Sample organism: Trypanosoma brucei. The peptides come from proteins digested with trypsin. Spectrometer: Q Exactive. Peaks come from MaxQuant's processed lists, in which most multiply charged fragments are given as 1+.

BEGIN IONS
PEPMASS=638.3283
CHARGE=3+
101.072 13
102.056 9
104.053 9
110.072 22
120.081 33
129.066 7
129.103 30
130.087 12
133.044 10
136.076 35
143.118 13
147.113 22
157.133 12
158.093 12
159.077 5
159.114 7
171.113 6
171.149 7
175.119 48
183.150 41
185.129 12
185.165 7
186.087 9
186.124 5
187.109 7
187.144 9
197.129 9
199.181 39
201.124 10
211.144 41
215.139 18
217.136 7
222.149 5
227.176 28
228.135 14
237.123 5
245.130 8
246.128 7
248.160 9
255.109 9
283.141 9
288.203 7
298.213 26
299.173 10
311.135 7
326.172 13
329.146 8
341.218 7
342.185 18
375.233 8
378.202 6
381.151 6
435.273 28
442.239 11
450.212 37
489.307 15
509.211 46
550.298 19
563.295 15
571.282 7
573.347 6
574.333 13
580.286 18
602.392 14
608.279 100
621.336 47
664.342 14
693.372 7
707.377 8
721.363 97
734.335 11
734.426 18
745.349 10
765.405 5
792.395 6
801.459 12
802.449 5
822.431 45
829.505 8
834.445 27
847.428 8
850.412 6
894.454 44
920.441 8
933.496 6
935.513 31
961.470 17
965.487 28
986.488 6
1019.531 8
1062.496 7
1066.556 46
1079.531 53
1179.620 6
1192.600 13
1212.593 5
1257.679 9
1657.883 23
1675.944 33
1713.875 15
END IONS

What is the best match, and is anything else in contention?
HDGAQVLINAC(cam)LADFLR
Assignment confidence: very high, 99%
Other possibilities: none in contention

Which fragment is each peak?
imm Q	101.072
imm H	110.072
imm F	120.081
int(GA)	129.066
imm C(cam)	133.044
int(LA-CO)	157.133
y1-NH3	158.093
y1	175.119
int(LA)	185.129
int(NA)	186.087
int(LI-CO)	199.181
int(LI)	227.176
int(QV)	228.135
b5²⁺	255.109
y2	288.203
int(AQV)	299.173
int(QVL)	341.218
b4	381.151
y3	435.273
b5	509.211
y4	550.298
a6	580.286
b6	608.279
y5	621.336
a7	693.372
b7	721.363
y6	734.426
y15-NH3²⁺	822.431
b8	834.445
y7	894.454
y8	965.487
b10	1019.531
y9-NH3	1062.496
y9	1079.531
y10	1192.600

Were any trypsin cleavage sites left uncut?
No missed sites.

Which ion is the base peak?
Ion: b6. m/z: 608.279. Corresponds to the first 6 residues (HDGAQV), charge 1+.

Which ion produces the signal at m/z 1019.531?
The peak at m/z 1019.531 is assigned to b10, which represents the first 10 residues (HDGAQVLINA), charge 1+.